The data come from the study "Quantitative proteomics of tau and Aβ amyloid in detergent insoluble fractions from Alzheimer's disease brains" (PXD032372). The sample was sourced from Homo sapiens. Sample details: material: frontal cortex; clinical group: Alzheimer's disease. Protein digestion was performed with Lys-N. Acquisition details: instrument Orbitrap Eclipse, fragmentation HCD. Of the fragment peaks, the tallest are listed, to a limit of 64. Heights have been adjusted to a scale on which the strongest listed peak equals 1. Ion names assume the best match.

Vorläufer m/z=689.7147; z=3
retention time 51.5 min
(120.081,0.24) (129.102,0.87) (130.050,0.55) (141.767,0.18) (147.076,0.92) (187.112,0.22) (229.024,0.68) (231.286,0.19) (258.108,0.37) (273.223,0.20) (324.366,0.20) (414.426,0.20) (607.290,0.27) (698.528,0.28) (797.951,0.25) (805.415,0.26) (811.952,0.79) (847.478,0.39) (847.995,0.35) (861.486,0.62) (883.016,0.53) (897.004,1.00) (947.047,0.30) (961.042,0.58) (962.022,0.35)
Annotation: 897.004 b16(2+), 147.076 y1, 811.952 b14(2+), 861.486 b15(2+), 961.042 b17(2+), 130.050 y1-NH3, 258.108 y2-NH3
Proposed peptide: KANEALRLRLQAEEVAQQ (tentative)
Neutral mass: 2066.122 Da